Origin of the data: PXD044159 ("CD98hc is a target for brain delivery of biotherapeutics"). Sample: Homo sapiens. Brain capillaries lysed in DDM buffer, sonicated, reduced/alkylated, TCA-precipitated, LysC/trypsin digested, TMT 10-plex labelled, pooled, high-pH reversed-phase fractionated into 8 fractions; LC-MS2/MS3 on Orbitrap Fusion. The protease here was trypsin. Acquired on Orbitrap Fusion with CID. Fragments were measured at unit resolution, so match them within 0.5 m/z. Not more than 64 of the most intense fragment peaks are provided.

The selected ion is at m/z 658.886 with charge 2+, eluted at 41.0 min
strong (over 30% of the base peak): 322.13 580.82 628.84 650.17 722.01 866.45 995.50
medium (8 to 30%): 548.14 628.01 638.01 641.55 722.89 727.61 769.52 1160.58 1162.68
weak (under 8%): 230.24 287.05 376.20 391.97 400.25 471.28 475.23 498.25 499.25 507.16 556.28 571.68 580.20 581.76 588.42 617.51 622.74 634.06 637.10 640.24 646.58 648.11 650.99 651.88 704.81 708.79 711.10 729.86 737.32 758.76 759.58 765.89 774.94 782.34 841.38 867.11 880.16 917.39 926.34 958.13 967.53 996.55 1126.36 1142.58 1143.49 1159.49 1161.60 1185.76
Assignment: [TMT6plex]-GLVGGRPEFR (prob. 99%)
Mods: a TMT 6/10/11-plex tag on the N-terminus
Formula: C56[13C]4H98N17[15N]O15
Bond coverage: 8 of 9
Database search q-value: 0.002
From protein: Basement membrane-specific heparan sulfate proteoglycan core protein (HSPG2, P98160)
Protein positions: 3727-3736
Organism: Homo sapiens
Precursor neutral mass: 1315.757 Da
Explained peaks: 287.05 [b1]; 322.13 [y2]; 400.25 [b2]; 471.28 [a3]; 499.25 [b3]; 548.14 [y4]; 556.28 [b4]; 650.17 [precursor-H2O++]; 769.52 [b6]; 866.45 [b7]; 917.39 [y8]; 967.53 [a8]; 995.50 [b8]; 996.55 [b8 isotope]; 1142.58 [b9]